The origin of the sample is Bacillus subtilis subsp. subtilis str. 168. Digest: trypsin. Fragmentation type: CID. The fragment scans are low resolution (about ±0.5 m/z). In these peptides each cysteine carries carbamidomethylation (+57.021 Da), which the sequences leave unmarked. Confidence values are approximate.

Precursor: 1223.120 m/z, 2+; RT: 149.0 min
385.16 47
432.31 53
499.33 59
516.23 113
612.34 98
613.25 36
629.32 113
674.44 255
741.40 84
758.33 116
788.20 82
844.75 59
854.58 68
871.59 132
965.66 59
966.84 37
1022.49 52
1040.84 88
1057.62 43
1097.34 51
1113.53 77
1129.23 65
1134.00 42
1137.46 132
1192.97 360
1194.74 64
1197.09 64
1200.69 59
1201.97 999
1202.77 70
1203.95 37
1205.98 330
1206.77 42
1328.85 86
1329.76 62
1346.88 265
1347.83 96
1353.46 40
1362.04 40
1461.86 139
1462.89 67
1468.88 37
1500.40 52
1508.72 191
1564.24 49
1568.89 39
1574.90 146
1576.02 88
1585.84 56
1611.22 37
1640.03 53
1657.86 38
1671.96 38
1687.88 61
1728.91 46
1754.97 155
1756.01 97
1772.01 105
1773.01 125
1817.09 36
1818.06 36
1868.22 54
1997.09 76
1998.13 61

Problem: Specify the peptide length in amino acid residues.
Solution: 21 residues long.

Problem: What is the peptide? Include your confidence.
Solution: (carb)-ETEILEILDENSRADLETIAK (85%)

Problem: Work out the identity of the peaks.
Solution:
ion	m/z
y4	432.31
y6	674.44
y12	1346.88
y13	1461.86
y14	1574.90
y14++	788.20
y15	1687.88
y15++	844.75
y16	1817.09
y17++	965.66
y20++	1137.46
b4	516.23
b5	629.32
b6	758.33
b7	871.59
b13	1585.84
b15	1772.01
y12-H2O	1328.85
b3-H2O	385.16
b4-NH3	499.33
b5-NH3	612.34
b6-NH3	741.40
b13-NH3	1568.89
b14-NH3	1640.03
b15-NH3	1754.97
b17-NH3	1997.09
b5-NH3 M+1	613.25
y12 M+1	1347.83
y13 M+1	1462.89
y14 M+1	1576.02
b15-NH3 M+1	1756.01
b15 M+1	1773.01
y16 M+1	1818.06
b17-NH3 M+1	1998.13

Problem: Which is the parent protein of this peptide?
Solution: Uncharacterized HTH-type transcriptional regulator YugG (yugG, O05236), residues 7 to 27.

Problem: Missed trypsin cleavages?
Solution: missed=1; after R13.